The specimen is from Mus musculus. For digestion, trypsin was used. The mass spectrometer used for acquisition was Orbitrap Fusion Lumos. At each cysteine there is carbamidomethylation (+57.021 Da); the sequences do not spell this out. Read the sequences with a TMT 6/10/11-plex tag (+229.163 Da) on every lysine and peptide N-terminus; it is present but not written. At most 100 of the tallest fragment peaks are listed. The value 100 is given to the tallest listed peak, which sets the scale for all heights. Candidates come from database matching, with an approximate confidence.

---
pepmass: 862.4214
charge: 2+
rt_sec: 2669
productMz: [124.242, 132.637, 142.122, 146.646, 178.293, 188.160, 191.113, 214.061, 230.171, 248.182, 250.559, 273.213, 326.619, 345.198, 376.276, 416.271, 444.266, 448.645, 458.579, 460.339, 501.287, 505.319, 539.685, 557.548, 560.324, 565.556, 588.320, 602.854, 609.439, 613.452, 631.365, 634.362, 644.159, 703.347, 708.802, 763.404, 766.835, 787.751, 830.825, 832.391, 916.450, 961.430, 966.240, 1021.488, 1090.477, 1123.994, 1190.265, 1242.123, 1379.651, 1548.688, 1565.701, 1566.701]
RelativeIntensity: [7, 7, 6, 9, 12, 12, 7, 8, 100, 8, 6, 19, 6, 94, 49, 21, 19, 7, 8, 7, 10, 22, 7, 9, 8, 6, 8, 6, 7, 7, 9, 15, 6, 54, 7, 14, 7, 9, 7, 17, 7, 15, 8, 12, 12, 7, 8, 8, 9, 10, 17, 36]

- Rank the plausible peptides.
  DVGSDEEEEEK
Conf.: firm, 99%
Alternatives: n/a

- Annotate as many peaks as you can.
  - cleaved tag, 230.171
- b1, 345.198
- y1, 376.276
- a2, 416.271
- b2, 444.266
- b3, 501.287
- y2, 505.319
- a4, 560.324
- b4, 588.320
- y3, 634.362
- b5, 703.347
- y4, 763.404
- b6, 832.391
- b7, 961.430
- y6, 1021.488
- b8, 1090.477
- y10, 1379.651

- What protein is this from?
  Heat shock protein HSP 90-alpha (Hsp90aa1, P07901), residues 260 to 270.

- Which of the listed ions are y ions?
  y1, y2, y3, y4, y6 and y10.

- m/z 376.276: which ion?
  mz=376.276; ion=y1; description=the last residue (K), charge 1+

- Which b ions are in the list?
  b1, b2, b3, b4, b5, b6, b7 and b8.